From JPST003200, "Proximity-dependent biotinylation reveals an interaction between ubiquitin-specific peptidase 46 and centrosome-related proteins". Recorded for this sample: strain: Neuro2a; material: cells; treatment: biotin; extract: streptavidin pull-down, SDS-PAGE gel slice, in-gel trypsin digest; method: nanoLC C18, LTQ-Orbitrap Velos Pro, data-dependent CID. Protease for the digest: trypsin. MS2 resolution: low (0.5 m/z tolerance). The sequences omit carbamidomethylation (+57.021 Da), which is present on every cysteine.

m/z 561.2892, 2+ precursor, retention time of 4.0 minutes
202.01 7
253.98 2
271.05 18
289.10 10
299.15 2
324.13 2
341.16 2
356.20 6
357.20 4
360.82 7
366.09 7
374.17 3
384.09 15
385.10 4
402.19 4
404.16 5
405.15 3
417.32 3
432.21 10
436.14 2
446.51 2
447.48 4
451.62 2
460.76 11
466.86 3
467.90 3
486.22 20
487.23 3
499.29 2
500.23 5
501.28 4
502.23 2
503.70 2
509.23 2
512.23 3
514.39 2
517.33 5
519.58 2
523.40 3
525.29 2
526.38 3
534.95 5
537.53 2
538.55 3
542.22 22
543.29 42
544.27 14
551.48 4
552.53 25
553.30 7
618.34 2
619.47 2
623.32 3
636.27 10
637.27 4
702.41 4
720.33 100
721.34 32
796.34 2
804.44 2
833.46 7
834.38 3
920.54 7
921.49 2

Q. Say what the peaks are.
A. b2 202.01, b3-H2O 271.05, b3 289.10, a4 374.17, b4-H2O 384.09, b4 402.19, y10++ 460.76, y6 486.22, y6 iso1 487.23, p-H2O++ 552.53, y7 623.32, b6 636.27, b6 iso1 637.27, y8 720.33, y8 iso1 721.34, y9 833.46, y9 iso1 834.38, y10 920.54, y10 iso1 921.49

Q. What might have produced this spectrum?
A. SNSLPHPAGGGK
Match probability: 0.99

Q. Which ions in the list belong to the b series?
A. b2, b3, b4 and b6.

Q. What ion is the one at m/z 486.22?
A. m/z 486.22 is due to y6, that is, the last 6 residues (PAGGGK), charge 1+.

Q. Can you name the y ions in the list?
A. y6, y7, y8, y9 and y10.